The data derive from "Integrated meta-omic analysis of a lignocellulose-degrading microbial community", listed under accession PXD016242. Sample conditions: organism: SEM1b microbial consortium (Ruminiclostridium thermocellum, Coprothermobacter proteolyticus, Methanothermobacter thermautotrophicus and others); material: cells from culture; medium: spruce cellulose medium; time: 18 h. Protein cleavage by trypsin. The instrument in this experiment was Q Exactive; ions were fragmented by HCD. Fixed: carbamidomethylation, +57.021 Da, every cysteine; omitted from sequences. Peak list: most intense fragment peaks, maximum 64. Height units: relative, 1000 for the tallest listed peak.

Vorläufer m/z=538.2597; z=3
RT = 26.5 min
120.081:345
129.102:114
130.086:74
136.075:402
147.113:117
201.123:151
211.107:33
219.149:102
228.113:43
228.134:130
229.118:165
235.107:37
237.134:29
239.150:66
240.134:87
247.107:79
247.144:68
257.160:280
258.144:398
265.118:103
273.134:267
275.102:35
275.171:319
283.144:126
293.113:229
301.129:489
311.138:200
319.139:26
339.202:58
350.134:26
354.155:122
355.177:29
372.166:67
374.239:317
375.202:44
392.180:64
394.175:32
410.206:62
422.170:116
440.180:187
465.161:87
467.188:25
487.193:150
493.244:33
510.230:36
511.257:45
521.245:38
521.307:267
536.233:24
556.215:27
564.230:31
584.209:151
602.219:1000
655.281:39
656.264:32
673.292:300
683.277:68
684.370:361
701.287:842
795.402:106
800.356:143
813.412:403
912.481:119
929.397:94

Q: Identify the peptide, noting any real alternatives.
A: HYADDVVEYFVQK
Posterior probability: 0.99
Close rivals: none

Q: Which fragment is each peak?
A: Imm-F at 120.081; y1-18 at 129.102; y1-17 at 130.086; Imm-Y at 136.075; y1 at 147.113; internal-VE-28 at 201.123; internal-VE-18 at 211.107; internal-FV-28 at 219.149; internal-VQ at 228.134; internal-VE at 229.118; internal-YA at 235.107; internal-FV at 247.144; y2-18 at 257.160; y2-17 at 258.144; internal-EY-28 at 265.118; a2 at 273.134; internal-EY-18 at 275.102; y2 at 275.171; internal-YF-28 at 283.144; internal-EY at 293.113; b2 at 301.129; internal-YF at 311.138; internal-YAD at 350.134; b3-18 at 354.155; b3 at 372.166; y3 at 374.239; internal-FVQ at 375.202; internal-VEY at 392.180; internal-YFV at 410.206; internal-EYF-18 at 422.170; internal-EYF at 440.180; internal-YADD at 465.161; b4 at 487.193; y4 at 521.307; b5-18 at 584.209; b5 at 602.219; a6 at 673.292; b6-18 at 683.277; y5 at 684.370; b6 at 701.287; y6-18 at 795.402; b7 at 800.356; y6 at 813.412; y7 at 912.481; b8 at 929.397

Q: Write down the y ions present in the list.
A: y1, y2, y3, y4, y5, y6 and y7.

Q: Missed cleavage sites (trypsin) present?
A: None.

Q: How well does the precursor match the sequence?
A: Using the theoretical m/z of 538.2596, one obtains an error of +0.2 ppm.

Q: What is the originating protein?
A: Conserved carboxylase region (Cthe_0701, A3DDA7, Acetivibrio thermocellus), residues 92 to 104; the same sequence is also encoded elsewhere (other genes: 1).